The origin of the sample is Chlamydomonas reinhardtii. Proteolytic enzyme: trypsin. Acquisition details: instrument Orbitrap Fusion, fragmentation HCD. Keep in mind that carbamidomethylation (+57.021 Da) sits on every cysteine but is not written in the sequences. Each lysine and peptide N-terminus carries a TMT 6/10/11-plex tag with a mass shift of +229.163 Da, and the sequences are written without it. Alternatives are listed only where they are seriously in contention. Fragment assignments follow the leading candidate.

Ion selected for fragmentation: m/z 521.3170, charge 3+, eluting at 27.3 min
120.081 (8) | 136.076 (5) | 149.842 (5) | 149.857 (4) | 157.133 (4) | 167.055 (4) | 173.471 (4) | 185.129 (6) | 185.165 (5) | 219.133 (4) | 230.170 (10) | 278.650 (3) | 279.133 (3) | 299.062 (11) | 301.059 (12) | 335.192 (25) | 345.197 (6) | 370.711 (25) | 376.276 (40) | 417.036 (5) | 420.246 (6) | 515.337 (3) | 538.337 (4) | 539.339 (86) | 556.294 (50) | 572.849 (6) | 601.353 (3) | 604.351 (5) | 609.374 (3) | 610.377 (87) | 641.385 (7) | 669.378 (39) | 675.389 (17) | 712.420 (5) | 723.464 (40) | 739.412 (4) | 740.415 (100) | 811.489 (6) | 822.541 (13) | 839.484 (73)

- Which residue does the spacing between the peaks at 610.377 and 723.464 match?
  With a residue mass of 113.084, leucine or isoleucine (L/I) matches the gap of 113.087.

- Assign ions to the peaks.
  y1 at 376.276 | y2 at 539.339 | y3 at 610.377 | y4 at 723.464 | y9^2 at 609.374 | b1 at 345.197 | b3 at 556.294 | b4 at 669.378 | b5 at 740.415 | b6 at 839.484 | a4 at 641.385 | a5 at 712.420 | a6 at 811.489 | internal LA-28 at 157.133 | internal LA at 185.129 | imm. Y at 136.076 | cleaved tag at 230.170

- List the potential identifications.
  DPNLAVIAYK (firm)

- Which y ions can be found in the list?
  y1, y2, y3, y4 and y9.

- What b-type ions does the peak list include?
  b1, b3, b4, b5 and b6.